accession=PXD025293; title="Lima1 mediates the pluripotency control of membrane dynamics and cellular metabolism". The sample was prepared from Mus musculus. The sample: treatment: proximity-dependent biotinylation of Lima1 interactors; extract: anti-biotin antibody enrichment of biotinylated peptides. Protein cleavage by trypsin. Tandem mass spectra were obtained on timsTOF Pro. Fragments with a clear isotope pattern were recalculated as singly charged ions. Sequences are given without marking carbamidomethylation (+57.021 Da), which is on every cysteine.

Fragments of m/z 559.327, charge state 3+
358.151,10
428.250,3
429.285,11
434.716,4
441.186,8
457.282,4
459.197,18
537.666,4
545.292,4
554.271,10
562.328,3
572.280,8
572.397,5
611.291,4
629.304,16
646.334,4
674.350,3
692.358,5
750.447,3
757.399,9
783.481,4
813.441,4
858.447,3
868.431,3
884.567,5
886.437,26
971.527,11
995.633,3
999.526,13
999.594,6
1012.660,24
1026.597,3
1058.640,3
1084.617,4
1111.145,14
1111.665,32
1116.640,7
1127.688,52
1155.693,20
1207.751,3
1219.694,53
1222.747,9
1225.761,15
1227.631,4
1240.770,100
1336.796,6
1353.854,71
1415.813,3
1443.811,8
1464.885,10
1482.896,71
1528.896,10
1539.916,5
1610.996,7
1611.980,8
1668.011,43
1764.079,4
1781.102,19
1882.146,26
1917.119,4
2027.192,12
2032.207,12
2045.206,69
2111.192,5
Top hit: not identified
Neutral mass: 1674.959 Da